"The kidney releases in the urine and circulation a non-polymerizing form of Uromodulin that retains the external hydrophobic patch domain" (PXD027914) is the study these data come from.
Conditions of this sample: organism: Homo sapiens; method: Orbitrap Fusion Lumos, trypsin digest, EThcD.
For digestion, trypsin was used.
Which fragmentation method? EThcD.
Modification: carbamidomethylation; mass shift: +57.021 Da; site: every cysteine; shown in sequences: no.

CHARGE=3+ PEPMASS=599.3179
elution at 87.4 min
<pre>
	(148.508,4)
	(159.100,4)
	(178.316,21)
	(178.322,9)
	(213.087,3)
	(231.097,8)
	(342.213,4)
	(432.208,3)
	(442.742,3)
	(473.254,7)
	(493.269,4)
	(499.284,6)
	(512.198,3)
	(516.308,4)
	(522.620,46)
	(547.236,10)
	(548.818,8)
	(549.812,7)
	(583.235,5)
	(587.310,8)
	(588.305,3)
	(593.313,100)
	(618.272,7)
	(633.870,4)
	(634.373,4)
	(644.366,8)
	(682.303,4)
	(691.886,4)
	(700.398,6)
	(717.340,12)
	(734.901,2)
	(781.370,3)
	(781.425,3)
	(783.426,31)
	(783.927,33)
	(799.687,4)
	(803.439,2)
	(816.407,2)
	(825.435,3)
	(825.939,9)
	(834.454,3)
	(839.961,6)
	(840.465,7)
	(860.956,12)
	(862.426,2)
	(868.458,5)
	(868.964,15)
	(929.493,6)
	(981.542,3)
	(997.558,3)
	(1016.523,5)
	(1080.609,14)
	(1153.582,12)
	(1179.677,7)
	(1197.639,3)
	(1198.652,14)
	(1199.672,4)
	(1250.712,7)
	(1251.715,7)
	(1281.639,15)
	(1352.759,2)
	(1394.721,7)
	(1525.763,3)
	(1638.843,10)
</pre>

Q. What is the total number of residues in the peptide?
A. Length: 16 residues.

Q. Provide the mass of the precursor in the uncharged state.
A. Using (m/z − 1.00728) × 3, the mass is 1794.932 Da.

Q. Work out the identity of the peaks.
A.
442.742: y7 2+
997.558: y8
499.284: y8 2+
548.818: y9 2+
633.870: y11 2+
734.901: y13 2+
783.426: y14 2+
522.620: y14 3+
159.100: z1
516.308: z4
644.366: z5
781.425: z6
868.458: z7
981.542: z8
1080.609: z9
1179.677: z10
1250.712: z11
825.939: z15 2+
231.097: b2
432.208: c4
547.236: c5
618.272: c6
717.340: c7
816.407: c8
929.493: c9
1016.523: c10
1153.582: c11
1281.639: c12
1394.721: c13
1525.763: c14
1638.843: c15
825.435: y15-NH3 2+
1251.715: z11+H
213.087: b2-H2O
512.198: b5-H2O
583.235: b6-H2O
682.303: b7-H2O
781.370: b8-H2O
593.313: precursor-H2O 3+
634.373: y11 2+ isotope
783.927: y14 2+ isotope

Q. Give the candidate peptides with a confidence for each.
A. ETPSDAVVISHQLMLR, probability 99%